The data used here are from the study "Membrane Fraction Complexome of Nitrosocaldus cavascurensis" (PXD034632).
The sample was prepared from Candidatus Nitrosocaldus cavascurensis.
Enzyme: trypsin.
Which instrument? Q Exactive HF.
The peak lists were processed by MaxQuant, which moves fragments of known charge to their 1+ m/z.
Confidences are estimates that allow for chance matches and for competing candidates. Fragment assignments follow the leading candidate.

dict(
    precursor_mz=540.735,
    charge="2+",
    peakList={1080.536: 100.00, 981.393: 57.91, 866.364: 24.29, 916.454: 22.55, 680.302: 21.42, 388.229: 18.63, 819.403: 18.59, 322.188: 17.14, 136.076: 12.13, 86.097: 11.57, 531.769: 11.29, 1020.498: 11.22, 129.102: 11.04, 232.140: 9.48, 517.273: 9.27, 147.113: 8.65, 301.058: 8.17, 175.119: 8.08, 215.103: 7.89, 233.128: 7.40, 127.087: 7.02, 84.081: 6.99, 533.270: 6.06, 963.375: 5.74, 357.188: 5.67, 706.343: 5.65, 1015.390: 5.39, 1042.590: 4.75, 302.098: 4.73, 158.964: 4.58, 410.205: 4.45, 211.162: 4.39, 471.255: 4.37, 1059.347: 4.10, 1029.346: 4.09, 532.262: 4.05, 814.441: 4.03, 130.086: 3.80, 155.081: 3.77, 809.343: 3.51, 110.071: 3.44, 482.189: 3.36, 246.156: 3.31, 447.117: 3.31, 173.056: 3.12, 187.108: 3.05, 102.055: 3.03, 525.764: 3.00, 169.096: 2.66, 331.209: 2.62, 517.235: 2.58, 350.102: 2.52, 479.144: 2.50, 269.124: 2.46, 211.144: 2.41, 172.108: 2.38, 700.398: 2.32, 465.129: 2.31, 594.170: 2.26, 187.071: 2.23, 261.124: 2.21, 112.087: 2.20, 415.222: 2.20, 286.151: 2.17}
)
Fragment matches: 175.119 y1 +R, 232.140 y2 +G, 331.209 y3 +V, 388.229 y4 +G, 517.273 y5 +E, 680.302 y6 +M[Dioxidation], 809.343 y7 +E, 866.364 y8 +G, 981.393 y9 +D, 215.103 b2 +VD, 963.375 y9-H2O, 187.108 a2, 302.098 internal-DGE, 350.102 internal-GEM[Dioxidation], 465.129 internal-DGEM[Dioxidation], 479.144 internal-GEM[Dioxidation]E, 102.055 E immonium, 112.087 R-NH3 immonium
Candidates:
1. VDGEM[Dioxidation]EGVGR (prob. 0.90)
Explained intensity: 34%
Cleavages seen: 9 of 9
Source protein: Putative subtilase family protein (NCAV_0189, A0A2K5AP55)
Position in protein: 1232-1241
Taxon: Candidatus Nitrosocaldus
Neutral mass: 1079.455 Da
Order not fixed by the main ion series: none